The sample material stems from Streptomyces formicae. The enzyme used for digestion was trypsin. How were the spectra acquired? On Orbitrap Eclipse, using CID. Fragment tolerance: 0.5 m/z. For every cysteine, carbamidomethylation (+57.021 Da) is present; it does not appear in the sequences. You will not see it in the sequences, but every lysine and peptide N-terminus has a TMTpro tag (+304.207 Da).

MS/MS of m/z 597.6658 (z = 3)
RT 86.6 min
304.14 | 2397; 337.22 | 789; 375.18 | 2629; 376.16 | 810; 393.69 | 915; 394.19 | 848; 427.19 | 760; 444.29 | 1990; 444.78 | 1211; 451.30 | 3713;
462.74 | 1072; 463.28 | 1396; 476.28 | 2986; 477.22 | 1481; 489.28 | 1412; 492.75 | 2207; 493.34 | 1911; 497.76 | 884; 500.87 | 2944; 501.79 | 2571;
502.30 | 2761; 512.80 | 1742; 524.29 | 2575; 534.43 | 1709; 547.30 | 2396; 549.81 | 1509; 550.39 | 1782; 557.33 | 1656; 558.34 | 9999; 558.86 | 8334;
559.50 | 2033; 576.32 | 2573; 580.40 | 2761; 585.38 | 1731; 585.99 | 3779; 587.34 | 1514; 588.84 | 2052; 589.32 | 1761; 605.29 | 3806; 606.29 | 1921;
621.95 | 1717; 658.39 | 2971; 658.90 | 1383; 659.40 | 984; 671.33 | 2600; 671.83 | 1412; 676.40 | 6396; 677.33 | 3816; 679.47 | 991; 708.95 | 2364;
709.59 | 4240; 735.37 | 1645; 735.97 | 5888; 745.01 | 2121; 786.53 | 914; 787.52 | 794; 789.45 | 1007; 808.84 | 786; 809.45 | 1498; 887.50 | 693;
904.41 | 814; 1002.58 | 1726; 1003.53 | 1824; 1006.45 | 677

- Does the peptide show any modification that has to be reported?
  No reportable modification.

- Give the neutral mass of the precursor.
  1789.976 Da, obtained as 3 × (m/z − 1.00728).

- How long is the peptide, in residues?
  The peptide is 14 residues long.

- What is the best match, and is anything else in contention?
  LASPLTDLAETAER
Est. probability: 0.99
Could also be: n/a

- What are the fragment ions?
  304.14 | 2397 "y2"; 337.22 | 789 "b4++"; 375.18 | 2629 "y3"; 376.16 | 810 "y3 M+1"; 393.69 | 915 "?"; 394.19 | 848 "?"; 427.19 | 760 "?"; 444.29 | 1990 "?"; 444.78 | 1211 "?"; 451.30 | 3713 "?";
462.74 | 1072 "?"; 463.28 | 1396 "?"; 476.28 | 2986 "y4"; 477.22 | 1481 "?"; 489.28 | 1412 "b2"; 492.75 | 2207 "?"; 493.34 | 1911 "?"; 497.76 | 884 "?"; 500.87 | 2944 "?"; 501.79 | 2571 "?";
502.30 | 2761 "?"; 512.80 | 1742 "?"; 524.29 | 2575 "?"; 534.43 | 1709 "?"; 547.30 | 2396 "?"; 549.81 | 1509 "?"; 550.39 | 1782 "?"; 557.33 | 1656 "?"; 558.34 | 9999 "b8++ or b3-H2O"; 558.86 | 8334 "?";
559.50 | 2033 "?"; 576.32 | 2573 "b3"; 580.40 | 2761 "?"; 585.38 | 1731 "?"; 585.99 | 3779 "?"; 587.34 | 1514 "?"; 588.84 | 2052 "?"; 589.32 | 1761 "?"; 605.29 | 3806 "y5"; 606.29 | 1921 "y5 M+1";
621.95 | 1717 "?"; 658.39 | 2971 "b10++ or y6-H2O"; 658.90 | 1383 "?"; 659.40 | 984 "?"; 671.33 | 2600 "?"; 671.83 | 1412 "?"; 676.40 | 6396 "y6"; 677.33 | 3816 "?"; 679.47 | 991 "?"; 708.95 | 2364 "b11++";
709.59 | 4240 "?"; 735.37 | 1645 "?"; 735.97 | 5888 "?"; 745.01 | 2121 "?"; 786.53 | 914 "b5"; 787.52 | 794 "?"; 789.45 | 1007 "y7"; 808.84 | 786 "b13++"; 809.45 | 1498 "?"; 887.50 | 693 "b6";
904.41 | 814 "y8"; 1002.58 | 1726 "b7"; 1003.53 | 1824 "?"; 1006.45 | 677 "?"

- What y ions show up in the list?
  y2, y3, y4, y5, y6, y7 and y8.

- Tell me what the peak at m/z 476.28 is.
  m/z 476.28 = y4; the last 4 residues (TAER), charge 1+.

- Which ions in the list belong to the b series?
  b2, b3, b4, b5, b6, b7, b11 and b13.

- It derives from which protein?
  histidine kinase (J4032_32335, A0ABY3WW69), residues 151 to 164 (other genes whose proteins hold it: 1).